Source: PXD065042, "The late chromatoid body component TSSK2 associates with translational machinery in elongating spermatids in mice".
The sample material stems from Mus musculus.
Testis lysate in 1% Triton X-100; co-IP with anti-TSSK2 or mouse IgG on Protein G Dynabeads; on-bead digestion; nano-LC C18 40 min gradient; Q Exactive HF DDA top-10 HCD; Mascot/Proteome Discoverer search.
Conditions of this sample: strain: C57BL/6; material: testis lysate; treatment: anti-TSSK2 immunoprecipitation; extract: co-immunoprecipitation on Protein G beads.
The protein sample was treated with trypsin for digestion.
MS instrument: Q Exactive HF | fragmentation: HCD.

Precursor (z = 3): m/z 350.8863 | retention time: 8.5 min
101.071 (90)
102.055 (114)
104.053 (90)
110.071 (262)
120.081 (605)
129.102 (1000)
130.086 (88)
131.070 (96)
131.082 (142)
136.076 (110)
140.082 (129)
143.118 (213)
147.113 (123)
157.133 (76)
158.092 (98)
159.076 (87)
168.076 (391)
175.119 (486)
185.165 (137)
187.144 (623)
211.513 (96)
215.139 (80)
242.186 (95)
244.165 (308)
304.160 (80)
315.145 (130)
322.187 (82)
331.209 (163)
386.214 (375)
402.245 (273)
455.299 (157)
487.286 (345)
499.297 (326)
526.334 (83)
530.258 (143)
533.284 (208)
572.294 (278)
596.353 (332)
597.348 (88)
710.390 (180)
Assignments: y1 +R at 175.12, y3 +GV at 331.21, y4 +A at 402.25, y5 +P at 499.30, y6 +P at 596.35, y7 +N at 710.39, b4 at 455.30, y1-NH3 at 158.09, a2 at 185.17
ID: VLKNPPAGVR
How sure: 99%
Modifications: none
Molecular formula: C47H83N15O12
Theoretical neutral mass: 1049.6346 Da
Explained intensity: 25%
Backbone bonds with an ion: 6 of 9
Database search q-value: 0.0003
Protein: 3'-5' RNA helicase YTHDC2 (Ythdc2, B2RR83)
Position in protein: 688-697
Taxon: Mus musculus
Observed mass: 1049.637 Da